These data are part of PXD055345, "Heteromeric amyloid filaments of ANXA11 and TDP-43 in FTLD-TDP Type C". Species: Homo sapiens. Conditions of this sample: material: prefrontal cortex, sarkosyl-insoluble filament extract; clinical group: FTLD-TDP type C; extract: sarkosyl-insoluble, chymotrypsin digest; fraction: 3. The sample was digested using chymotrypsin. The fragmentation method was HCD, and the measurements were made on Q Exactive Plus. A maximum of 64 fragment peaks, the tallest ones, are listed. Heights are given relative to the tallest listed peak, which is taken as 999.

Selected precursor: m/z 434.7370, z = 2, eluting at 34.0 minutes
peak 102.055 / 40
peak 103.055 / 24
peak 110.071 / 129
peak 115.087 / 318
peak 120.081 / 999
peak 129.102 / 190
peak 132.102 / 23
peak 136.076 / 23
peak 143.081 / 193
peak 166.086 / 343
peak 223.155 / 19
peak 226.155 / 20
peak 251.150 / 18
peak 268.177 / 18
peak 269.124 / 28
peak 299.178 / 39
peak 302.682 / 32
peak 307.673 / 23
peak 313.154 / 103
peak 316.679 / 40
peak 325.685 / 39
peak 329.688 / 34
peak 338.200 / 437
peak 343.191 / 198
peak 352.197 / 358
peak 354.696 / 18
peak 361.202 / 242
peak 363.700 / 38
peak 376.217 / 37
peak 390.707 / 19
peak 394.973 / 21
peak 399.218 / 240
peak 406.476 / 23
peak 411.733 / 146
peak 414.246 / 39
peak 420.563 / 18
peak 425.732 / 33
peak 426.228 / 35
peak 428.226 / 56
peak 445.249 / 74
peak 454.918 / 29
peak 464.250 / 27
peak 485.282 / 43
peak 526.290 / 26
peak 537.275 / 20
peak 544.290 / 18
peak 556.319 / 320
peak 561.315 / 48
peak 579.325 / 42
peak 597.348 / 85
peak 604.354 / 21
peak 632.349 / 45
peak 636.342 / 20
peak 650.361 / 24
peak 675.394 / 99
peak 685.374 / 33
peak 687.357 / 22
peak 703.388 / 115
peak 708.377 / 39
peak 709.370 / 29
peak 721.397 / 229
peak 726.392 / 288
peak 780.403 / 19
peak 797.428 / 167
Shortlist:
* AAERKFF (prob. 99%)
Mods: none | Formula: C41H61N11O10 | Calculated monoisotopic mass: 867.4603 Da | Error: -1.0 ppm | Matched intensity: 67% | Residues the ladder does not order: none
Marked peaks:
imm(F) 120.081
b6++ 352.197
y1 166.086
b5 556.319
a2 115.087
y5 726.392
y6++ 399.218
b6-H2O++ 343.191
b2 143.081
y6 797.428
b6 703.388
y2 313.154
a6 675.394
y4 597.348
b4 428.226
ERKF internal 561.315
AERK internal 485.282
imm(E) 102.055
ERK internal 414.246
y4++ 299.178
y5-H2O 708.377
y5++ 363.700
prec-NH3++ 426.228
prec-H2O++ 425.732
b6-H2O 685.374
y5-NH3 709.370
y6-NH3++ 390.707
y6-NH3 780.403
y5-H2O++ 354.696